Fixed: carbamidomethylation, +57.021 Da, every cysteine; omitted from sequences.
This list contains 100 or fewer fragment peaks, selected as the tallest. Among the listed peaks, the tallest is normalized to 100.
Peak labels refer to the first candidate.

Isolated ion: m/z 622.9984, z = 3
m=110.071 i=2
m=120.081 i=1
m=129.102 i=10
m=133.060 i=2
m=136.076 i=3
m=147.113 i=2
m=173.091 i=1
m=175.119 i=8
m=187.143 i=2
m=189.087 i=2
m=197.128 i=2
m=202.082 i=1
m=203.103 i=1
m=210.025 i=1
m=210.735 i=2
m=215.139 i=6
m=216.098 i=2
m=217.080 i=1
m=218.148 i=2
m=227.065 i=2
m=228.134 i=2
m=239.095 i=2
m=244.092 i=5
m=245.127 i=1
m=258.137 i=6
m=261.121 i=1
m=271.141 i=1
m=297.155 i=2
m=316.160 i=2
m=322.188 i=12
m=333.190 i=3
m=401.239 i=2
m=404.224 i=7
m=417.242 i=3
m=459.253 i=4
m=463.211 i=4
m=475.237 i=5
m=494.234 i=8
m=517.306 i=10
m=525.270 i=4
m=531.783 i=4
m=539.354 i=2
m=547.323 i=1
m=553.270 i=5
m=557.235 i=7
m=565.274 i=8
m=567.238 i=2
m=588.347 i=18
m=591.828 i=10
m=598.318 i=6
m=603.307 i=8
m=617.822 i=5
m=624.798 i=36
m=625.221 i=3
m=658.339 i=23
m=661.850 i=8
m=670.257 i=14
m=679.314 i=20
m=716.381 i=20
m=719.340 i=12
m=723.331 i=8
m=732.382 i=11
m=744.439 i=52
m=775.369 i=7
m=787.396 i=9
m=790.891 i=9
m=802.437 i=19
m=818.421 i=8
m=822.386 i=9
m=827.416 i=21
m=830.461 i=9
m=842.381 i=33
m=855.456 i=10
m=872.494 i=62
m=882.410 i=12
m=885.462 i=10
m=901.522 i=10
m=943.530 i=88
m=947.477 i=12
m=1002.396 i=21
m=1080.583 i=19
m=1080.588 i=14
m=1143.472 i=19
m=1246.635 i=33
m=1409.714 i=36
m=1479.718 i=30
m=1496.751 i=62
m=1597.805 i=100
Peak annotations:
m/z 175.119: y1 +R
m/z 333.190: y3 +AS
m/z 404.224: y4 +A
m/z 517.306: y5 +L
m/z 588.347: y6 +A
m/z 744.439: y8 +GV
m/z 872.494: y9 +Q
m/z 943.530: y10 +A
m/z 1080.588: y11 +H
m/z 661.850: y14^2 +AGN
m/z 1409.714: y15 +S
m/z 1496.751: y16 +S
m/z 1597.805: y17 +T
m/z 787.396: b9
m/z 732.382: b16^2
m/z 245.127: y2-NH3
m/z 316.160: y3-NH3
m/z 855.456: y9-NH3
m/z 617.822: y13-NH3^2
m/z 1479.718: y16-NH3
m/z 790.891: y17-NH3^2
m/z 598.318: b7-H2O
m/z 553.270: b12-H2O^2
m/z 129.102: a2
m/z 187.143: internal IT-CO
m/z 189.087: internal TS
m/z 197.128: internal IT-H2O
m/z 215.139: internal IT
m/z 216.098: internal SAG
m/z 228.134: internal GVA
m/z 401.239: internal VITS
m/z 110.071: imm(H)
Candidate: GVITSSAGNHAQGVALAASR
Estimated confidence: very strong
Formula: C77H131N27O27; Theoretical neutral mass: 1865.9708 Da; Error: +1.4 ppm; Matched intensity: 54%; Bonds covered: 13 of 19; From protein: Threonine dehydratase (CHLRE_02g073200v5, A0A2K3DZY2); Organism: Chlamydomonas reinhardtii; Neutral mass: 1865.973 Da; Stretches of unproven order: G1-I3, A7-N9, G13-V14, A18-S19

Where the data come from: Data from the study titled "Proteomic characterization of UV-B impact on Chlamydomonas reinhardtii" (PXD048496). The material is from Chlamydomonas reinhardtii. Sample conditions: material: cells, membrane-enriched pellet; treatment: UV-B; time: 16 h; medium: High Salt Medium. Protein cleavage by trypsin. Instrument used: Q Exactive HF.